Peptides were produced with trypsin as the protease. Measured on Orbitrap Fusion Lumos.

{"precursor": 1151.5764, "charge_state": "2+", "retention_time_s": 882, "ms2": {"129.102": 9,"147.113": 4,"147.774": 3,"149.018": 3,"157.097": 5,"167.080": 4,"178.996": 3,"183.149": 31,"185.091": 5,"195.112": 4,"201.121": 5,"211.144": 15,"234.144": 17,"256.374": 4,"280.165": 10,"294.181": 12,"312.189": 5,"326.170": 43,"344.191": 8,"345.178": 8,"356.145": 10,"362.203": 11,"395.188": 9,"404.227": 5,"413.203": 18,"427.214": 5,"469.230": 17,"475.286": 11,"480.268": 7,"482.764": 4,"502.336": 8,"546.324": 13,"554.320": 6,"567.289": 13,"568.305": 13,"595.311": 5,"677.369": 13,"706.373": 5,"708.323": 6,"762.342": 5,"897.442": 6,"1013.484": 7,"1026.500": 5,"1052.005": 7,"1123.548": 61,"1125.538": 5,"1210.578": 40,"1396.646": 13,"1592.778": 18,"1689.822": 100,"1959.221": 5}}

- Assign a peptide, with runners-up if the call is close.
  VTPIDSPPVWSPEGYMALQSK
Est. probability: 0.98

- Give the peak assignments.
  147.113 → y1
234.144 → y2
362.203 → y3
475.286 → y4
546.324 → y5
677.369 → y6
897.442 → y8
1026.500 → y9
1123.548 → y10
1210.578 → y11
1396.646 → y12
1592.778 → y14
1689.822 → y15
201.121 → b2
129.102 → y1-H2O
344.191 → y3-H2O
345.178 → y3-NH3
280.165 → b3-H2O
595.311 → b6-H2O
157.097 → int(SP-CO)
167.080 → int(SP-H2O)
183.149 → int(PI-CO)
185.091 → int(SP)
195.112 → int(PP)
211.144 → int(PI)
294.181 → int(PPV)
312.189 → int(TPI)
326.170 → int(PID)
413.203 → int(PIDS)
567.289 → int(PPVWS)

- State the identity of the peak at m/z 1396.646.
  At m/z 1396.646 the ion is y12, which denotes the last 12 residues (WSPEGYMALQSK), charge 1+.

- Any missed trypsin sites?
  No.

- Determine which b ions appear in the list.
  b2.

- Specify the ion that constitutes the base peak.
  The peak at m/z 1689.822 is the ion y15, which here means the last 15 residues (PPVWSPEGYMALQSK), charge 1+.